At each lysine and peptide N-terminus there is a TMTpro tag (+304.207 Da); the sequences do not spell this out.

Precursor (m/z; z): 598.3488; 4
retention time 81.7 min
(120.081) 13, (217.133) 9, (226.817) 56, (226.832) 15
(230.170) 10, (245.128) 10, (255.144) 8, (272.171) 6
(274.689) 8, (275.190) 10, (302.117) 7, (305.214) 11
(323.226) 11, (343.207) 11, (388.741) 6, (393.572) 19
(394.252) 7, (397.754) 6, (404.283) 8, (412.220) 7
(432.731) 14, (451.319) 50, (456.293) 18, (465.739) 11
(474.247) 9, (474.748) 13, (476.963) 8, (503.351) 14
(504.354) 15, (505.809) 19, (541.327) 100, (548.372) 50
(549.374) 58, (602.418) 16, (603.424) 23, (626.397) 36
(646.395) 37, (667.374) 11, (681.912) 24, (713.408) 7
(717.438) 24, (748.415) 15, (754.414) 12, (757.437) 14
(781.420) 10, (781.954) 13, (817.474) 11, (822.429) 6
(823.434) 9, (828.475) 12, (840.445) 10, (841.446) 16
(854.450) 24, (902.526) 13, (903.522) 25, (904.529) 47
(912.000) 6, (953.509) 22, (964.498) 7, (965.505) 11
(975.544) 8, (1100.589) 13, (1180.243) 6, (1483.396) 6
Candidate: SADKAPLAAEAMGIIAPR - secure
Matched intensity: 31%
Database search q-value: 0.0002
Residues whose order the peaks leave open: S1-K4, P6-L7, G13-I14, P17-R18
Interpreted peaks: b5²⁺ (541.327), b7²⁺ (646.395), y6 (626.397), b9²⁺ (717.438), b8²⁺ (681.912), b4²⁺ (505.809), y4 (456.293), y7 (757.437), b10²⁺ (781.954), y8 (828.475), cleaved tag (305.214), y3 (343.207), b11²⁺ (817.474), y2-NH3 (255.144), y2 (272.171)

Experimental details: Digest: trypsin. Spectrometer: Orbitrap Fusion Lumos.